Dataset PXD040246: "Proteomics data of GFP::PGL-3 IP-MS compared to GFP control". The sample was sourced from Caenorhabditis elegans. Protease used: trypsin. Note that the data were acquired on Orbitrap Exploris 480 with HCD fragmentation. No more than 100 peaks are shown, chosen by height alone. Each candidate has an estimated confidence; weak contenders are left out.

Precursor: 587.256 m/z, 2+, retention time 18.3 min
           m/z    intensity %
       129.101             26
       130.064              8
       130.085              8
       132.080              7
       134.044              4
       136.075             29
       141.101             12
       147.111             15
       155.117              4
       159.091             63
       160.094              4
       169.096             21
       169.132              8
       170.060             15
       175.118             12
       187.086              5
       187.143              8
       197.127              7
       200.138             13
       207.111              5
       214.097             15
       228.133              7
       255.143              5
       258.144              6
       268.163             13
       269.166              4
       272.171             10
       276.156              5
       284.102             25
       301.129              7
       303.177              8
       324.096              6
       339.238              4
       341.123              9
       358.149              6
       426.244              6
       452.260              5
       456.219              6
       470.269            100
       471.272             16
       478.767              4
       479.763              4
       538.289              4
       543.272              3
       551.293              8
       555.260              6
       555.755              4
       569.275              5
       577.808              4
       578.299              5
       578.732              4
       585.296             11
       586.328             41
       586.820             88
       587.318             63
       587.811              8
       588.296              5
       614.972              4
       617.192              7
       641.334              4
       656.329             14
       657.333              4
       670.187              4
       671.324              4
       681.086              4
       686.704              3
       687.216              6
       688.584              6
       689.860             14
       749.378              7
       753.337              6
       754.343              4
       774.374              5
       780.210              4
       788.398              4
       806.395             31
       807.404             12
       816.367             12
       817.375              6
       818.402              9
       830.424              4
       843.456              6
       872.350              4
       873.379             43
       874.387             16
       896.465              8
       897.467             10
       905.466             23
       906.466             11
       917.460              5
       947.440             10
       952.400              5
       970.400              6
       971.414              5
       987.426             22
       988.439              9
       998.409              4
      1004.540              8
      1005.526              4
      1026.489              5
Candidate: WNGC[+57.0215]ADPTPR
Est. probability: 99%
Alternatives: -
Modifications: carbamidomethylation on C4 | Theoretical neutral mass: 1172.5033 Da | Intensity explained: 34% | Bond coverage: 8 of 9 | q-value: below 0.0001 | From protein: SWI/SNF chromatin remodeling complex subunit swsn-7 (swsn-7, Q09441) | Order not shown by the fragments: P7-T8
Explained peaks: 159.091 -> Imm-W, 160.094 -> Imm-W 13C, 175.118 -> y1, 255.143 -> y2-NH3, 272.171 -> y2, 284.102 -> b2-NH3, 301.129 -> b2, 341.123 -> b3-NH3, 358.149 -> b3, 452.260 -> y4-H2O, 470.269 -> y4, 471.272 -> y4 13C, 578.732 -> p-NH3++, 585.296 -> y5, 656.329 -> y6, 657.333 -> y6 13C, 687.216 -> b6-NH3, 816.367 -> y7, 817.375 -> y7 13C, 873.379 -> y8, 874.387 -> y8 13C, 970.400 -> y9-NH3, 987.426 -> y9